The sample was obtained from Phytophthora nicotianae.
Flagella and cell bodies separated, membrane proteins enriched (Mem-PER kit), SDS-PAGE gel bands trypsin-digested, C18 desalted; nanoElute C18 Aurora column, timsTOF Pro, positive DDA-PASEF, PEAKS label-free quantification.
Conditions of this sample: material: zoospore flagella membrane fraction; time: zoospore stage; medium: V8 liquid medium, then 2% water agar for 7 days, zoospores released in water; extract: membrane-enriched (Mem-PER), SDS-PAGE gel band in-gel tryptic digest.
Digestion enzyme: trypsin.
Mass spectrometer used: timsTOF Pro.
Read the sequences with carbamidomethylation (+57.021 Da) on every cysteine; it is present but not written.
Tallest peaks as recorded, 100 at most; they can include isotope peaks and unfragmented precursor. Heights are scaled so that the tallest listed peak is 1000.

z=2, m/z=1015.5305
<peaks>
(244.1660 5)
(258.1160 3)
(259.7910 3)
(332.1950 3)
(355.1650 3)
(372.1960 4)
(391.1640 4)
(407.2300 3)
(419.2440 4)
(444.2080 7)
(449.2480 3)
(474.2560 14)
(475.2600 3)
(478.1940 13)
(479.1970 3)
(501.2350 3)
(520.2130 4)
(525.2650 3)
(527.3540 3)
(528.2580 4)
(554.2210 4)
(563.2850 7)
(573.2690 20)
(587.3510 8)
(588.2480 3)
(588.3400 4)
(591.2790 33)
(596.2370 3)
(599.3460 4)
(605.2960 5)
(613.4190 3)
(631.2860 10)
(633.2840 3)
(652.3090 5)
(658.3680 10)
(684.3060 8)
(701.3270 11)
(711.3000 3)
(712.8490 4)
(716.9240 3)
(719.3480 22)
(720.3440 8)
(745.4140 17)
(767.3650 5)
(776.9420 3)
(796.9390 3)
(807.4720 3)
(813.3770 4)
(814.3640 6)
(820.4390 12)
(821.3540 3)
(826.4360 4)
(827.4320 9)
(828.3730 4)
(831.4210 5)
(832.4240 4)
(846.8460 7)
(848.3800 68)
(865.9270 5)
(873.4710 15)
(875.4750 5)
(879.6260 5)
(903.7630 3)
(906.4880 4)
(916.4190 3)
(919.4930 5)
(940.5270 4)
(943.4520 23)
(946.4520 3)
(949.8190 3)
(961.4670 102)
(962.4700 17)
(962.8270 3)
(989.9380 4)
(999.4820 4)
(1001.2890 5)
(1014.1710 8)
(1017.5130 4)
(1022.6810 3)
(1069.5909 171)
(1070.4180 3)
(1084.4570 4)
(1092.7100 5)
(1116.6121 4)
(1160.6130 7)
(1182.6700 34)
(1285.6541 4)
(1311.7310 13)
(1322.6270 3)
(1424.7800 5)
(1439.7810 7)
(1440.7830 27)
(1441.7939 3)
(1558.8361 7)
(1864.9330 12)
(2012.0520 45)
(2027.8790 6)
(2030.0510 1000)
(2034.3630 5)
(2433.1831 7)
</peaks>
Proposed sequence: FAGDSIQELPVQSAITEPK
Probability: 99%
Theoretical neutral mass: 2029.0368 Da
Error: +4.8 ppm
Precursor neutral mass: 2029.046 Da
Labelled peaks: 244.1660 y2, 474.2560 y4, 587.3510 y5, 658.3680 y6, 745.4140 y7, 873.4710 y8, 1069.5909 y10, 1182.6700 y11, 1311.7310 y12, 1439.7810 y13, 776.9420 y14++, 820.4390 y15++, 906.4880 y17++, 391.1640 b4, 478.1940 b5, 591.2790 b6, 719.3480 b7, 848.3800 b8, 961.4670 b9, 1285.6541 b12, 573.2690 b6-H2O, 701.3270 b7-H2O, 943.4520 b9-H2O, 563.2850 a6, 2030.0510 prec, 444.2080 internal DSIQ, 475.2600 y4 isotope, 479.1970 b5 isotope, 962.4700 b9 isotope